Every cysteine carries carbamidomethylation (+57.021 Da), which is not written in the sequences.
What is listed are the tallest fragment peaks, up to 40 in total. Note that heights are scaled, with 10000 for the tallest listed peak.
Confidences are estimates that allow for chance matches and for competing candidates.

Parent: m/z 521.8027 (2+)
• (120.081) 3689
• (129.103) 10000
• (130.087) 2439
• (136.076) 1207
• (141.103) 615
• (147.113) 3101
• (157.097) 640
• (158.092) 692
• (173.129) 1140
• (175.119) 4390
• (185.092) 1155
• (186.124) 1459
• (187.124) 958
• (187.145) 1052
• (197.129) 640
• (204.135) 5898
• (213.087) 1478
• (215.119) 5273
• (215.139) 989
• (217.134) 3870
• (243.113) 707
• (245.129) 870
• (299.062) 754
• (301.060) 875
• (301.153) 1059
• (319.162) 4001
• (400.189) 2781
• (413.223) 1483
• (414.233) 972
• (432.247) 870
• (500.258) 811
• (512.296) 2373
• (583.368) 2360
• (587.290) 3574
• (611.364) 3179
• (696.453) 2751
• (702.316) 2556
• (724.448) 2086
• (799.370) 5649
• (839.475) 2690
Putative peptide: RGAGVAVLN(deam)GK, 0.99
Chemical formula: C44H79N15O14; Precursor error: -2.2 ppm; Share of listed intensity explained: 49%; Bonds covered: 5 of 10; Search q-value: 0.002; Organism: Homo sapiens; Stretches of unproven order: R1-A6
Marked peaks:
• (120.081) 3689 (unassigned)
• (129.103) 10000 (y1-H2O)
• (130.087) 2439 (y1-NH3)
• (136.076) 1207 (unassigned)
• (141.103) 615 (unassigned)
• (147.113) 3101 (y1)
• (157.097) 640 (unassigned)
• (158.092) 692 (unassigned)
• (173.129) 1140 (unassigned)
• (175.119) 4390 (unassigned)
• (185.092) 1155 (unassigned)
• (186.124) 1459 (y2-H2O)
• (187.124) 958 (unassigned)
• (187.145) 1052 (unassigned)
• (197.129) 640 (unassigned)
• (204.135) 5898 (y2)
• (213.087) 1478 (unassigned)
• (215.119) 5273 (unassigned)
• (215.139) 989 (unassigned)
• (217.134) 3870 (unassigned)
• (243.113) 707 (unassigned)
• (245.129) 870 (unassigned)
• (299.062) 754 (unassigned)
• (301.060) 875 (unassigned)
• (301.153) 1059 (y3-H2O)
• (319.162) 4001 (y3)
• (400.189) 2781 (unassigned)
• (413.223) 1483 (unassigned)
• (414.233) 972 (y4-H2O)
• (432.247) 870 (y4)
• (500.258) 811 (unassigned)
• (512.296) 2373 (b6)
• (583.368) 2360 (a7)
• (587.290) 3574 (unassigned)
• (611.364) 3179 (b7)
• (696.453) 2751 (a8)
• (702.316) 2556 (unassigned)
• (724.448) 2086 (b8)
• (799.370) 5649 (unassigned)
• (839.475) 2690 (b9)

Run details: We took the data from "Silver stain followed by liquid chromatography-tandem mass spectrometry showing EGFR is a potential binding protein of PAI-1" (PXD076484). Sample species: Homo sapiens. Recorded for this sample: strain: Panc-1; material: pancreatic ductal adenocarcinoma cells; treatment: pull-down with bait Flag-PAI-1; extract: anti-Flag immunoprecipitate. The digesting enzyme was trypsin. Measured on Q Exactive Plus (HCD).